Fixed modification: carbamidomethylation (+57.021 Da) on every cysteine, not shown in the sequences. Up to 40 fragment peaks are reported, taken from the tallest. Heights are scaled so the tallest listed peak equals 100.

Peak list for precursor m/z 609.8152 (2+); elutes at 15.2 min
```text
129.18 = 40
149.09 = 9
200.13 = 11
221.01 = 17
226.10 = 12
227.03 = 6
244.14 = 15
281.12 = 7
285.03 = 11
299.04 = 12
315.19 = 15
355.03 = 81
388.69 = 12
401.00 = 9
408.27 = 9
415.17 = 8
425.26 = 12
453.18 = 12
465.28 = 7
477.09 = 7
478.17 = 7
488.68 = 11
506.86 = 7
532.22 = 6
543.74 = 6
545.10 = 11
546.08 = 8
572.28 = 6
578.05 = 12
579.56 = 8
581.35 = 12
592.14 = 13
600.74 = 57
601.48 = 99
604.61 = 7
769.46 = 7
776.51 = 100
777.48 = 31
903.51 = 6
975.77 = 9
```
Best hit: QDAKPTAGFQR, confident, 99%
Modified residues: none
Calculated mass: 1217.6153 Da
Precursor mass error: +0.5 ppm
Share of listed intensity explained: 41%
Bond coverage: 4 of 10
Protein's organism: Methylorubrum extorquens
Interpreted peaks:
```text
129.18 = 40 "n/a"
149.09 = 9 "n/a"
200.13 = 11 "n/a"
221.01 = 17 "n/a"
226.10 = 12 "b2-H2O"
227.03 = 6 "n/a"
244.14 = 15 "b2"
281.12 = 7 "n/a"
285.03 = 11 "n/a"
299.04 = 12 "n/a"
315.19 = 15 "b3"
355.03 = 81 "n/a"
388.69 = 12 "y7 2+"
401.00 = 9 "n/a"
408.27 = 9 "n/a"
415.17 = 8 "a4"
425.26 = 12 "b4-H2O"
453.18 = 12 "y8 2+"
465.28 = 7 "n/a"
477.09 = 7 "n/a"
478.17 = 7 "n/a"
488.68 = 11 "y9 2+"
506.86 = 7 "n/a"
532.22 = 6 "n/a"
543.74 = 6 "n/a"
545.10 = 11 "n/a"
546.08 = 8 "n/a"
572.28 = 6 "n/a"
578.05 = 12 "n/a"
579.56 = 8 "n/a"
581.35 = 12 "n/a"
592.14 = 13 "n/a"
600.74 = 57 "precursor-H2O 2+"
601.48 = 99 "n/a"
604.61 = 7 "n/a"
769.46 = 7 "b8"
776.51 = 100 "y7"
777.48 = 31 "y7 isotope"
903.51 = 6 "n/a"
975.77 = 9 "y9"
```

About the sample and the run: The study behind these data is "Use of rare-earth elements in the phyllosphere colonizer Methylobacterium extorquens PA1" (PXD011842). Sample origin: Methylorubrum extorquens PA1. The sample: strain: PA1; material: bacterial cells. Digest: trypsin. These are HCD spectra acquired on Orbitrap Fusion. Fragments were measured at unit resolution, so match them within 0.5 m/z.